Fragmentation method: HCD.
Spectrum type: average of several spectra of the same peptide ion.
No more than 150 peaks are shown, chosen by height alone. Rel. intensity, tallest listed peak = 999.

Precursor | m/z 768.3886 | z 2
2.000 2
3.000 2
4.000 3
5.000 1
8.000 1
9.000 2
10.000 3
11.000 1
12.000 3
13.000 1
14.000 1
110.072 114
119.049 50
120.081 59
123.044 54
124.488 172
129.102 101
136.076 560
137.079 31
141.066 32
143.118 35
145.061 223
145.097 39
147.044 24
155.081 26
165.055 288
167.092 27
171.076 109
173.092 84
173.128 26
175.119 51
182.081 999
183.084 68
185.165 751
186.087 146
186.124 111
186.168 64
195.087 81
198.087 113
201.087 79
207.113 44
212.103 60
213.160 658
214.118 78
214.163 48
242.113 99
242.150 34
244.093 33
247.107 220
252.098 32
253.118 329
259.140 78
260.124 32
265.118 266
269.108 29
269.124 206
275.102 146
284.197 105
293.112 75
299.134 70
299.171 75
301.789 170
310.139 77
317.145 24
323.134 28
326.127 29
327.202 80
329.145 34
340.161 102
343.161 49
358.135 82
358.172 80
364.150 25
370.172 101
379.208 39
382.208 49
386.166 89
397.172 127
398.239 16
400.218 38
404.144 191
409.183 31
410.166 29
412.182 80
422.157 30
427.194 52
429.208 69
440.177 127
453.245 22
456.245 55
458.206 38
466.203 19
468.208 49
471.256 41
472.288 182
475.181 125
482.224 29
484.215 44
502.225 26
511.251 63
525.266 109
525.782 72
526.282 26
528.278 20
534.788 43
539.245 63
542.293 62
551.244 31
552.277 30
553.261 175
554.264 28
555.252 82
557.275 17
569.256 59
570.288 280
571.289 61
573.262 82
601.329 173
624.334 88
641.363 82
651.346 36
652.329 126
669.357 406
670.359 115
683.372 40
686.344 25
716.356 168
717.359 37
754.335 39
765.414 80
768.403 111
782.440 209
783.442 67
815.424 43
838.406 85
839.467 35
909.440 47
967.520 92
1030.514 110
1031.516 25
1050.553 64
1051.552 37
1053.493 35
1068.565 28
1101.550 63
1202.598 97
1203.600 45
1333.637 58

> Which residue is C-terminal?
Residue: tyrosine (Y).

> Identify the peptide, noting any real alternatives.
IVAGDNVIGQTASGAY (0.99)

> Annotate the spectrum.
* 136.076 = Y immonium
* 137.079 = Y immonium iso1
* 145.061 = int SG
* 145.097 = int TA-CO
* 155.081 = int TA-H2O
* 173.092 = int TA
* 182.081 = y1
* 183.084 = y1 iso1
* 185.165 = a2
* 186.087 = int GQ
* 186.124 = int NV-CO
* 186.168 = a2 iso1
* 213.160 = b2
* 214.118 = int NV
* 214.163 = b2 iso1
* 242.113 = int TAS-H2O
* 244.093 = int AGD
* 253.118 = y2
* 260.124 = int TAS
* 284.197 = b3
* 299.171 = int IGQ
* 310.139 = y3
* 317.145 = int TASG
* 327.202 = int NVI
* 329.145 = int DNV
* 343.161 = int VAGD
* 358.135 = int AGDN
* 358.172 = int GQTA
* 386.166 = int GDNV
* 397.172 = y4
* 398.239 = int VIGQ
* 400.218 = int IGQT
* 456.245 = b5
* 468.208 = y5
* 542.293 = a6
* 551.244 = y6-H2O
* 552.277 = b6-H2O
* 553.261 = b6-NH3
* 554.264 = b6-NH3 iso1
* 569.256 = y6
* 570.288 = b6
* 571.289 = b6 iso1
* 641.363 = a7
* 651.346 = b7-H2O
* 652.329 = b7-NH3
* 669.357 = b7
* 670.359 = b7 iso1
* 754.335 = y8
* 765.414 = b8-NH3
* 782.440 = b8
* 783.442 = b8 iso1
* 839.467 = b9
* 967.520 = b10
* 1050.553 = b11-H2O
* 1051.552 = b11-H2O iso1
* 1068.565 = b11

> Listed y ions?
y1, y2, y3, y4, y5, y6 and y8.